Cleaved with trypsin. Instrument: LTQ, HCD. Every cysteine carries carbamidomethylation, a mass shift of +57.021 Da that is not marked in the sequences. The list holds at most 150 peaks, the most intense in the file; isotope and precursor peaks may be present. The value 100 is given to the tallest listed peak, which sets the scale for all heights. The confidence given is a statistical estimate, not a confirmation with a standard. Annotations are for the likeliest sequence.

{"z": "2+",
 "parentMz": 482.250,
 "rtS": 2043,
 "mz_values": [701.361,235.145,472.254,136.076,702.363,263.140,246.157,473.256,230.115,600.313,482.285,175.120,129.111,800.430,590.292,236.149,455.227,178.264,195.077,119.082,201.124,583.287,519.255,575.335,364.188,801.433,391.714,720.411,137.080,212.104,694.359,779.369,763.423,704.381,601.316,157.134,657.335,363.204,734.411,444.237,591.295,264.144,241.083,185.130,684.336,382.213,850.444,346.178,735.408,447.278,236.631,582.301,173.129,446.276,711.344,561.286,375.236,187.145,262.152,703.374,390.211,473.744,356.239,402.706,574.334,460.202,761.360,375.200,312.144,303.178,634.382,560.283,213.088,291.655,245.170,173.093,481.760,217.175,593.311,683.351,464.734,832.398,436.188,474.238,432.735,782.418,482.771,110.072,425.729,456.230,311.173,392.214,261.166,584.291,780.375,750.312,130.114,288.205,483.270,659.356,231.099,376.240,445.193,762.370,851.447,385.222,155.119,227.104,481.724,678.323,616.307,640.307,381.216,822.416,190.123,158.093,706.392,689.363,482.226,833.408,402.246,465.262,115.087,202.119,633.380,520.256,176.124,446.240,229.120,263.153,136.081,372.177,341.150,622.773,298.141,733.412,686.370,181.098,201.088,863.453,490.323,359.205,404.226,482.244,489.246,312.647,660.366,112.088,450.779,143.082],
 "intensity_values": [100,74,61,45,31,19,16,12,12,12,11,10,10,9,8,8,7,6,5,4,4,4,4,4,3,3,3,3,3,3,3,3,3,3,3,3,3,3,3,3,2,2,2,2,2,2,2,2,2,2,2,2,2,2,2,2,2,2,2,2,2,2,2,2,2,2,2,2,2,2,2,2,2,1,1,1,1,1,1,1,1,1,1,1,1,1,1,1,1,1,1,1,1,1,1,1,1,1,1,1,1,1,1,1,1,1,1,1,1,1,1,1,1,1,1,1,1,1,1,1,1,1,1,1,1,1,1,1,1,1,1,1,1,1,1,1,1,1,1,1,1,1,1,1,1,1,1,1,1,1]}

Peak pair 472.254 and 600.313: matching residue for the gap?
It works out to 128.059, which fits glutamine (Q) (residue mass 128.059).

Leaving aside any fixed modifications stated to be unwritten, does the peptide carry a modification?
The answer is no.

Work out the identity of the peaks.
175.120: y1 | 246.157: y2 | 375.200: y3 | 472.254: y4 | 236.631: y4²⁺ | 600.313: y5 | 701.361: y6 | 800.430: y7 | 263.140: b2 | 364.188: b3 | 158.093: y1-NH3 | 455.227: y4-NH3 | 582.301: y5-H2O | 583.287: y5-NH3 | 291.655: y5-H2O²⁺ | 683.351: y6-H2O | 684.336: y6-NH3 | 782.418: y7-H2O | 391.714: y7-H2O²⁺ | 346.178: b3-H2O | 474.238: b4-H2O | 235.145: a2 | 173.093: int(EA-CO) | 173.129: int(VT-CO) | 201.088: int(EA) | 201.124: int(VT) | 202.119: int(TQ-CO) | 212.104: int(TQ-H2O) | 227.104: int(PE) | 230.115: int(TQ) | 298.141: int(PEA) | 112.088: immonium R-NH3 | 136.076: immonium Y | 137.080: immonium Y iso1 | 176.124: y1 iso1 | 236.149: a2 iso1 | 264.144: b2 iso1 | 392.214: y7-H2O²⁺ iso1 | 456.230: y4-NH3 iso1 | 473.256: y4 iso1 | 584.291: y5-NH3 iso1 | 601.316: y5 iso1 | 702.363: y6 iso1 | 801.433: y7 iso1

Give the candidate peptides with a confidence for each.
YVTQPEAR (0.99)

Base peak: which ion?
At m/z 701.361 the ion is y6, which denotes the last 6 residues (TQPEAR), charge 1+.

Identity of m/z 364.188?
The peak at m/z 364.188 belongs to b3, i.e. the first 3 residues (YVT), charge 1+.